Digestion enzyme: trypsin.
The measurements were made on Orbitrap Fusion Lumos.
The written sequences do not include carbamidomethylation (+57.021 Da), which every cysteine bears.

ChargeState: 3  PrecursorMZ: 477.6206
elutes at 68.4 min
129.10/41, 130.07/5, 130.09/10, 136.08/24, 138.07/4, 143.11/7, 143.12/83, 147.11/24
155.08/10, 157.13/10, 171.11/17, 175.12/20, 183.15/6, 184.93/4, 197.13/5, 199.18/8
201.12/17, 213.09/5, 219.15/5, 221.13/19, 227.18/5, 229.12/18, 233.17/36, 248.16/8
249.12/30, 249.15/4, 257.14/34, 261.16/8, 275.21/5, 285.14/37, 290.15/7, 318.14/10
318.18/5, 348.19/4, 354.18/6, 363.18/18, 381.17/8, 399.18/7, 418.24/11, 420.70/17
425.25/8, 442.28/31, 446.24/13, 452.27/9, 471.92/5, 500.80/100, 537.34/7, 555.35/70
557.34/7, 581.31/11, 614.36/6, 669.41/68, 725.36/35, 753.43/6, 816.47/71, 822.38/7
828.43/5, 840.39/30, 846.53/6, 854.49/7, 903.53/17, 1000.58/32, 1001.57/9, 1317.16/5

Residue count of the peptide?
It contains 13 residues.

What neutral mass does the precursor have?
The m/z less the proton mass (1.00728), all multiplied by 3, is 1429.840 Da.

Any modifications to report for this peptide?
No, none to report.

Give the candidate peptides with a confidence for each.
GLFLPGYKPPITK, 99%

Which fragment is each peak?
y(1)-H2O 129.10, y(1)-NH3 130.09, imm. Y 136.08, a(2) 143.12, y(1) 147.11, b(2) 171.11, y(2) 248.16, int(PGY) 318.14, b(3) 318.18, int(PGYK) 446.24, y(8)^2 452.27, y(9)^2 500.80, y(5)-H2O 537.34, y(5) 555.35, y(10)^2 557.34, y(8) 903.53, y(9) 1000.58

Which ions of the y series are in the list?
y1, y2, y5, y8, y9 and y10.

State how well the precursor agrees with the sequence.
Calculation gives m/z 477.6184, hence an error of +4.6 ppm.